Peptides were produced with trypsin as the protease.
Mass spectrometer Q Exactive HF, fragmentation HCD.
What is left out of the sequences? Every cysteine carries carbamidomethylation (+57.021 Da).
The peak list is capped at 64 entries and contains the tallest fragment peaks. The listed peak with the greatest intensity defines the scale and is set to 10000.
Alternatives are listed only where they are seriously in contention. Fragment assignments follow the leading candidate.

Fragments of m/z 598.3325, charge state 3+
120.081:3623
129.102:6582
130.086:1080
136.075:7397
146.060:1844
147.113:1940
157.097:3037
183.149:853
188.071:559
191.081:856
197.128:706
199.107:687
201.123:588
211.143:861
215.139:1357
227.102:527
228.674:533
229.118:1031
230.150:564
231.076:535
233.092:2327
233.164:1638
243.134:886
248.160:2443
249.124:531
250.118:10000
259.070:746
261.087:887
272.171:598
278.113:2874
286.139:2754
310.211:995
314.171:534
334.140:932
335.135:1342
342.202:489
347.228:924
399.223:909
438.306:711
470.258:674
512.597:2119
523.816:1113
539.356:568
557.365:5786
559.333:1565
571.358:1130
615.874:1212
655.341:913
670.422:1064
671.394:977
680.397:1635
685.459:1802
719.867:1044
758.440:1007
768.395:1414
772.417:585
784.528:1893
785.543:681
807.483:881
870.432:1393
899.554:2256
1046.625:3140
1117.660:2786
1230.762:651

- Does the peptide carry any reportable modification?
  Negative.

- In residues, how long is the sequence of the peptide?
  16 residues long.

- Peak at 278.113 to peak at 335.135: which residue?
  gap=57.022; residue=glycine (G); residue mass=57.021

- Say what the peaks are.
  147.113 (y1 +K), 248.160 (y2 +T), 347.228 (y3 +V), 557.365 (y5 +PI), 685.459 (y6 +K), 784.528 (y7 +V), 899.554 (y8 +D), 1046.625 (y9 +F), 523.816 (y9++), 1117.660 (y10 +A), 559.333 (y10++), 615.874 (y11++ +L), 680.397 (y12++ +E), 758.440 (y14++ +GV), 278.113 (b2 +NY), 335.135 (b3 +G), 129.102 (y1-H2O), 130.086 (y1-NH3), 230.150 (y2-H2O), 539.356 (y5-H2O), 671.394 (y12-H2O++), 261.087 (b2-NH3), 250.118 (a2), 157.097 (internal GV), 183.149 (internal PI-CO), 201.123 (internal VT), 211.143 (internal PI), 215.139 (internal EL-CO), 229.118 (internal VE), 243.134 (internal EL), 286.139 (internal GVE), 310.211 (internal PIV), 314.171 (internal ELA), 334.140 (internal AFD), 342.202 (internal VEL), 399.223 (internal GVEL), 438.306 (internal VKPI), 120.081 (F immonium), 136.075 (Y immonium)

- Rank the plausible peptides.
  NYGVELAFDVKPIVTK
Posterior probability: 99%

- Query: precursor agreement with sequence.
  The error is -0.8 ppm relative to the theoretical m/z of 598.3330.

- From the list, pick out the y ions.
  y1, y2, y3, y5, y6, y7, y8, y9, y10, y11, y12 and y14.

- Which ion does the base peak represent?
  The peak at m/z 250.118 is the ion a2, which here means the first 2 residues (NY), charge 1+, minus CO.